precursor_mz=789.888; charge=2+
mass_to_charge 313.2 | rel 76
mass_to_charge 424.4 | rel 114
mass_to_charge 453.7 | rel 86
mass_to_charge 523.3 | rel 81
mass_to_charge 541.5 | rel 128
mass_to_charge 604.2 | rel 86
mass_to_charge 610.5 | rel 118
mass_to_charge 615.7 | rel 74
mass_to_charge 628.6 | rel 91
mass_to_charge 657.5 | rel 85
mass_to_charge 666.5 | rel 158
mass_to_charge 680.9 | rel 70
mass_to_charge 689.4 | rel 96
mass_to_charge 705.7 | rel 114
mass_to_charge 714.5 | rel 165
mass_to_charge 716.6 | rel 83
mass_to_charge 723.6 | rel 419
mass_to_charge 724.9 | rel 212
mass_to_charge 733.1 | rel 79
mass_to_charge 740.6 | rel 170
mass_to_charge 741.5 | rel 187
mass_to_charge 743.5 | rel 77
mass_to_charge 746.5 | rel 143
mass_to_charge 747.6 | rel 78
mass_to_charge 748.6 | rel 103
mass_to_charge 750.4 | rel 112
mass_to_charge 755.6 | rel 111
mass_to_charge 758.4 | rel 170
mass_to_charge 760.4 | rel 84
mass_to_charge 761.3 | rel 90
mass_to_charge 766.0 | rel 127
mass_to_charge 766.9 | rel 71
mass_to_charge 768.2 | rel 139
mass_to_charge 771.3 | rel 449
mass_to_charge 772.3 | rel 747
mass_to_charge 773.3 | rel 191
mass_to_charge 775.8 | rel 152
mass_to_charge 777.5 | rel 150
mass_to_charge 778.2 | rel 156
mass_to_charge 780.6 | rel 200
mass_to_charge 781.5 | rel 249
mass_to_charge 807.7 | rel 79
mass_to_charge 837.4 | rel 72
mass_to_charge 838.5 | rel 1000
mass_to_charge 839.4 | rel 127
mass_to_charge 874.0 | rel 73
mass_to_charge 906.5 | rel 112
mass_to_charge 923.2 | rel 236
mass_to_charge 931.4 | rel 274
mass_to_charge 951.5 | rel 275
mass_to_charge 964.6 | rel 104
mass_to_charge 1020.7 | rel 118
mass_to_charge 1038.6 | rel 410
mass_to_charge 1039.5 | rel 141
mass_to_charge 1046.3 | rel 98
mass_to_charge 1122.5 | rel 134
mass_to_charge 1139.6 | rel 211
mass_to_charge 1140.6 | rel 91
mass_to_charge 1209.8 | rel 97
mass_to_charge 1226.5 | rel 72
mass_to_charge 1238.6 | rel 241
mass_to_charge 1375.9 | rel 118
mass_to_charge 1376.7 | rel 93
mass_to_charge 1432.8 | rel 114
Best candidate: GALVVTSIGDN(+0.98)SEMGK
Confidence: strong, 90%
Modifications: deamidation on N11
Formula: C65H111N17O26S
Share of listed intensity explained: 39%
Measured neutral mass: 1577.761 Da
Stretches of unproven order: G1-V4, N11-G15
Ions assigned: y8+ = 838.5; b8-H2O+ = 723.6; y10+ = 1038.6; y9+ = 951.5; y7+ = 781.5; y12+ = 1238.6; y11+ = 1139.6; b9-H2O+ = 780.6; b8+ = 741.5; y6+ = 666.5; y10+ isotope = 1039.5; b6+ = 541.5; y8+ isotope = 839.4; b7-H2O+ = 610.5; b15+ = 1432.8; b7+ = 628.6; y11+ isotope = 1140.6

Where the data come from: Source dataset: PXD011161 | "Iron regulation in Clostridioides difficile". The sample derives from Clostridioides difficile 050-P50-2011. The study examines how Clostridioides difficile adapts to iron limitation and what role the ferric uptake regulator Fur plays, using transcriptomics, proteomics and metabolomics. Wild type and a fur mutant were grown in minimal medium with low (0.2 µM) or high (15 µM) iron and harvested in exponential phase. Conditions of this sample: material: cells (cytoplasmic proteome); genotype: wild type; treatment: low iron; dose: 0.2 µM iron; time: exponential growth phase; medium: Clostridium difficile minimal medium (CDMM). Proteins were proteolysed with trypsin. Spectra from LTQ Orbitrap Elite, fragmentation method CID. Fragment m/z values are accurate only to about 0.5.